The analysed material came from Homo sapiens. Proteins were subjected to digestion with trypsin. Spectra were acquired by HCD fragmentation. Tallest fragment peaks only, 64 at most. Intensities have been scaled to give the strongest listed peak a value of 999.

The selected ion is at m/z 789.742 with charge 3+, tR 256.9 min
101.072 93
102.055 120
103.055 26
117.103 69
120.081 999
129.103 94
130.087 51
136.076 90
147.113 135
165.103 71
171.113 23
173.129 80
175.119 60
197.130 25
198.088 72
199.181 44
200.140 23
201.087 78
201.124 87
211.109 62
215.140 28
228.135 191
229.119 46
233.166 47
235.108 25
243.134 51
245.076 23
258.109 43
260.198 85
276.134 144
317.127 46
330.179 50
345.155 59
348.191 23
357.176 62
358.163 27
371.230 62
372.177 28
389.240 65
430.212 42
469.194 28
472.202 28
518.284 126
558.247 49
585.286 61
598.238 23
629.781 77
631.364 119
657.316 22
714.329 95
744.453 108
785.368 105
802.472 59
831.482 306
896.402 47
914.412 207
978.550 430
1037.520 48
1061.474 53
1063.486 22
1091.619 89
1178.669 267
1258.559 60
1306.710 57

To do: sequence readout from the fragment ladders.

The neutral mass is 2366.204 Da for the 3+ precursor at m/z 789.742.

y ions in order from the C-terminus, measured from water plus a proton (19.018):
y1 147.113: +128.095 = K
y2 260.198: +113.085 = L/I
y3 389.240: +129.042 = E
y4 518.284: +129.044 = E
y5 631.364: +113.080 = L/I
y6 744.453: +113.089 = L/I
y7 831.482: +87.029 = S
y8 978.550: +147.068 = F
y9 1091.619: +113.069 = L/I
y10 1178.669: +87.050 = S
y11 1306.710: +128.041 = Q
Whole peptide (MH+) minus the last y ion: 1060.50 = an open gap

With a proton (1.007) as the starting point, the b ladder from the N-terminus reads:
b2 228.135: +227.128 = a gap that may be A + R, or L/I + N, or Q + V (this step gives no order)
b3 357.176: +129.041 = E
b4 472.202: +115.026 = D
b5 585.286: +113.084 = L/I
b6 714.329: +129.043 = E
b7 785.368: +71.039 = A
b8 914.412: +129.044 = E
b9 1061.474: +147.062 = F

These singly charged ions give only part of the sequence: [gap 227.128]EDLEAEFQSLFSLLEELK. L stands for leucine or isoleucine, which have the same mass.

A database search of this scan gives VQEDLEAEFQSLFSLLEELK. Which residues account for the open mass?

227.128 = VQ (calculated 227.127)
Total: 2366.189 Da calculated, 2366.204 Da from the precursor.

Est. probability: 0.99
Peak assignments: imm(Q) at 101.07; imm(E) at 102.06; imm(F) at 120.08; y1-H2O at 129.10; y1-NH3 at 130.09; y1 at 147.11; internal SL-CO at 173.13; a2 at 200.14; internal EA at 201.09; internal SL at 201.12; b2-NH3 at 211.11; internal LE-CO at 215.14; b2 at 228.14; internal DL at 229.12; internal FS at 235.11; internal LE at 243.13; internal ED at 245.08; internal QE at 258.11; y2 at 260.20; internal FQ at 276.13; internal SLF-H2O at 330.18; internal SLF at 348.19; b3 at 357.18; internal EDL at 358.16; y3-H2O at 371.23; internal LEE at 372.18; y3 at 389.24; b4 at 472.20; y4 at 518.28; b5 at 585.29; y5 at 631.36; b6 at 714.33; y6 at 744.45; b7 at 785.37; y7 at 831.48; b8-H2O at 896.40; b8 at 914.41; y8 at 978.55; b9 at 1061.47; y9 at 1091.62; y10 at 1178.67; b11-H2O at 1258.56; y11 at 1306.71